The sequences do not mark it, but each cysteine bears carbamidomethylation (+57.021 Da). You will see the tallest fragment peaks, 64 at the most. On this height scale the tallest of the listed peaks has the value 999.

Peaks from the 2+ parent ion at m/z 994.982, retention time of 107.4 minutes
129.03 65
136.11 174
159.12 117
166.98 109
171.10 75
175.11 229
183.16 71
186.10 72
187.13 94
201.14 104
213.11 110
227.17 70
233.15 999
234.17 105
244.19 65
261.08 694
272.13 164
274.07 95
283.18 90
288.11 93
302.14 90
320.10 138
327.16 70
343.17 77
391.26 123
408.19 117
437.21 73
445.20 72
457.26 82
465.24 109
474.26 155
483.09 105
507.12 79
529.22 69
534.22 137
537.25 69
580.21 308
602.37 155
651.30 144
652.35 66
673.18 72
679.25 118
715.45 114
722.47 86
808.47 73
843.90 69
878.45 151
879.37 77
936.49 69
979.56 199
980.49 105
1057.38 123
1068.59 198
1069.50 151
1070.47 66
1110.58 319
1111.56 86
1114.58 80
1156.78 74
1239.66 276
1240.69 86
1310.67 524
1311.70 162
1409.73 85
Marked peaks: 233.15 (a2+); 261.08 (b2+); 1310.67 (y10+); 1110.58 (y8+); 580.21 (b5+); 1239.66 (y9+); 175.11 (y1+); 979.56 (y7+); 136.11 (imm. Y); 1311.70 (y10+ iso1); 474.26 (y3+); 602.37 (y4+); 878.45 (y6+); 651.30 (a6+); 679.25 (b6+); 159.12 (imm. W); 408.19 (b3+); 715.45 (y5+); 465.24 (b4+); 980.49 (y7+ iso1); 288.11 (y2+); 1240.69 (y9+ iso1); 1409.73 (y11+); 457.26 (y3-NH3+); 879.37 (b8+); 437.21 (a4+); 244.19 (b2-NH3+)
Shortlist:
- PYFGDVAEMTYLQWLR 99%
Modified residues: none; Calculated monoisotopic mass: 1987.9502 Da; Cleavages seen: 14 of 15; Residues the ladder does not order: P1-Y2

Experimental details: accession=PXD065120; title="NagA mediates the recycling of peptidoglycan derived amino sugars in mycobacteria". Origin (species): Mycolicibacterium smegmatis. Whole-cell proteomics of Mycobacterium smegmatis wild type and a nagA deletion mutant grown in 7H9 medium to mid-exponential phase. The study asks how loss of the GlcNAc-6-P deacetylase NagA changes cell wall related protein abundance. Experimental condition: material: whole cells; medium: Middlebrook 7H9; time: mid-exponential phase (OD600 0.8); genotype: nagA deletion mutant. Enzymatic digestion was performed using trypsin. Run on Orbitrap Fusion. Fragment tolerance: 0.5 m/z.